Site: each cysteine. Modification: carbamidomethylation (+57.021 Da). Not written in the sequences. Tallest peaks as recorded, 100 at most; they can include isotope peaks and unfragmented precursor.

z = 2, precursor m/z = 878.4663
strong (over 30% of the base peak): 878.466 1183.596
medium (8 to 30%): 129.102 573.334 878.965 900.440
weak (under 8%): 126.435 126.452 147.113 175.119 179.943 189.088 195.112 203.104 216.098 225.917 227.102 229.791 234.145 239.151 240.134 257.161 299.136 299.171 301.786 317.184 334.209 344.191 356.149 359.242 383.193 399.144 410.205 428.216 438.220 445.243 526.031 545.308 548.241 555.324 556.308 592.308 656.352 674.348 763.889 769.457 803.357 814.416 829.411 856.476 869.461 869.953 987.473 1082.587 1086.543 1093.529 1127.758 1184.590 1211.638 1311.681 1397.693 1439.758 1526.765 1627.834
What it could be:
* KTSQKPVSPEEGEALR - very high
PTMs: none
Chemical formula: C74H126N22O27
Calculated mass: 1754.9163 Da
Matched intensity: 89%
Bonds covered: 12 of 15
Protein: RHO1 protein (SMACR_06239, A0A8S8ZPP4)
Location: 134-149
Organism: Sordaria macrospora
Precursor neutral mass: 1754.918 Da
Order taken from the database: P9-E10, G12-E13, A14-L15
Ion assignments: 175.119 y1, 189.088 internal TS, 216.098 internal SQ, 227.102 internal PE, 257.161 internal QK, 299.171 b3-H2O, 317.184 b3, 344.191 internal SQK, 359.242 y3, 428.216 b4-NH3, 445.243 b4, 545.308 y5, 555.324 b5-H2O, 556.308 b5-NH3, 573.334 b5, 592.308 y11++, 656.352 y12++, 674.348 y6, 763.889 y14++, 769.457 b7, 814.416 y15++, 856.476 b8, 869.461 p-H2O++, 878.466 p++, 878.965 p++ isotope, 900.440 y8, 987.473 y9, 1082.587 b10, 1086.543 y10, 1183.596 y11, 1184.590 y11 isotope, 1211.638 b11, 1311.681 y12, 1397.693 b13, 1439.758 y13, 1526.765 y14, 1627.834 y15

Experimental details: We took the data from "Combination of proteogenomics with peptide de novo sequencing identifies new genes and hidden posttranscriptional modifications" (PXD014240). The sample originates from Sordaria macrospora. Recorded for this sample: strain: R19027 (wild type); genotype: wild type; genome: PRJNA391581; material: mycelium; time: 7 days; medium: BMM liquid medium; method: trypsin digestion, pH 8. The protease here was trypsin.